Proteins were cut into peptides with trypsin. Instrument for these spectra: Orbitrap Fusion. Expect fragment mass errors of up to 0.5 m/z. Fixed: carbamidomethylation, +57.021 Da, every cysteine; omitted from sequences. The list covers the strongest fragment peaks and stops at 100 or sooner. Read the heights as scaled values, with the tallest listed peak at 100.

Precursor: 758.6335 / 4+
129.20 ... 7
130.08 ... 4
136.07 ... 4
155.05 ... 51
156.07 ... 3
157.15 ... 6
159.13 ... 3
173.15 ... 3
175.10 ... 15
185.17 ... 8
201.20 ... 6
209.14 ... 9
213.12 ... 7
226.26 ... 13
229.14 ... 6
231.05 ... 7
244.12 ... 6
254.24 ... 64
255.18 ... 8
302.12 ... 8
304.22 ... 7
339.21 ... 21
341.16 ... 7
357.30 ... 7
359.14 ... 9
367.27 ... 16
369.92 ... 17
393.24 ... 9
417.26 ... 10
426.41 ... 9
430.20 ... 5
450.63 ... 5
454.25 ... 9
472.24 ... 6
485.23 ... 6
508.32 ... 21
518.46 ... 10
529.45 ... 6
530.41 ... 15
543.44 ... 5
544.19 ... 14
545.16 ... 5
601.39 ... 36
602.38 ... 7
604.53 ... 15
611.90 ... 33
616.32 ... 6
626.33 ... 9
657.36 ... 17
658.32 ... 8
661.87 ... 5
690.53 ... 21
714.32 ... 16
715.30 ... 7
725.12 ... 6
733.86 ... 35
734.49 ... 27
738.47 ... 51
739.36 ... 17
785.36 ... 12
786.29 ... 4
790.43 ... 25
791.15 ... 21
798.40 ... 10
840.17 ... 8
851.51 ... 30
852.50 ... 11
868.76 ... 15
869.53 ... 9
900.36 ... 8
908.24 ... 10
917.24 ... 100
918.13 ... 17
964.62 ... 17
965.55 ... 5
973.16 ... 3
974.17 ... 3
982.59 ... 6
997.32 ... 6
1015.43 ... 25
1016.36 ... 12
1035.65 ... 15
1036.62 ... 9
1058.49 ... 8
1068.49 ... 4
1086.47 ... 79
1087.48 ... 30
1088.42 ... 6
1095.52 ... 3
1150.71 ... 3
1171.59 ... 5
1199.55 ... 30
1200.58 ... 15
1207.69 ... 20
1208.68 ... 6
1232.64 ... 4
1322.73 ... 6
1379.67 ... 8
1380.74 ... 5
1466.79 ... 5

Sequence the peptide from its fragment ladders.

The 4+ precursor ion, m/z 758.6335, has neutral mass 3030.505 Da.

Reading from the C-terminal end, the y series starts at water plus a proton (19.018):
y1 175.10: +156.08 = R
y2 304.22: +129.12 = E
y3 417.26: +113.04 = L/I
y4 530.41: +113.15 = L/I
y5 601.39: +70.98 = A
y6 738.47: +137.08 = H
y7 851.51: +113.04 = L/I
y8 964.62: +113.11 = L/I
y9 1035.65: +71.03 = A
y10 1150.71: +115.06 = D
y11 1207.69: +56.98 = G
y12 1322.73: +115.04 = D
y13 1379.67: +56.94 = G
y14 1466.79: +87.12 = S
MH+ exceeds the last y ion by 1564.72, corresponding to unidentified residues

b-ion ladder, read starting at the N-terminus, from a single proton (1.007):
b2 209.14: +208.13 = possibly A + H
b(n) 544.19: +335.05 = unidentified residues
b(n) 657.36: +113.17 = L/I
b(n) 714.32: +56.96 = G
b(n) 785.36: +71.04 = A
b(n) 900.36: +115.00 = D
b(n) 1015.43: +115.07 = D
b(n) 1086.47: +71.04 = A
b(n) 1199.55: +113.08 = L/I

b 1199.55 plus y 1466.79 differs from the neutral mass plus two protons by 366.18 = unidentified residues

Together the steps give <208.13><335.05>LGADDAL<366.18>SGDGDALLHALLER, with each open stretch written as its mass. L stands for leucine or isoleucine, which have the same mass.

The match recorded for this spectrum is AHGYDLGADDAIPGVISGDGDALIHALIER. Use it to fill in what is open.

208.13: AH, 208.096 by calculation
335.05: GYD, 335.112 by calculation
366.18: PGVI, 366.227 by calculation
Total: 3030.505 Da calculated, 3030.505 Da from the precursor.

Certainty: 99%
What each peak is:
m/z 917.24: y18^2
m/z 1086.47: b11
m/z 738.47: y6
m/z 601.39: y5
m/z 733.86: y14^2
m/z 611.90: y18^3
m/z 1199.55: b12
m/z 851.51: y7
m/z 1087.48: b11+i
m/z 790.43: y15^2
m/z 1015.43: b10
m/z 690.53: y13^2
m/z 508.32: b10^2
m/z 1207.69: y11
m/z 964.62: y8
m/z 369.92: y6^2
m/z 657.36: b6
m/z 739.36: y6+i
m/z 714.32: b7
m/z 1035.65: y9
m/z 604.53: y11^2
m/z 868.76: y17^2 or y26^3
m/z 175.10: y1
m/z 530.41: y4
m/z 1200.58: b12+i
m/z 544.19: b5
m/z 1016.36: b10+i
m/z 785.36: b8
m/z 852.50: y7+i
m/z 908.24: y18-18^2
m/z 417.26: y3
m/z 518.46: y9^2
m/z 426.41: y7^2
m/z 393.24: b8^2
m/z 1036.62: y9+i
m/z 209.14: b2
m/z 1379.67: y13
m/z 900.36: b9
m/z 1058.49: a11
m/z 840.17: y16^2
m/z 658.32: b6+i
m/z 304.22: y2
m/z 602.38: y5+i
m/z 715.30: b7+i
m/z 997.32: b10-18
m/z 1208.68: y11+i
m/z 157.15: y1-18
m/z 1322.73: y12
m/z 1380.74: y13+i
m/z 965.55: y8+i
m/z 1171.59: a12
m/z 545.16: b5+i
m/z 661.87: y12^2
m/z 1466.79: y14
m/z 1068.49: b11-18
m/z 136.07: immonium Y
m/z 786.29: b8+i
m/z 1150.71: y10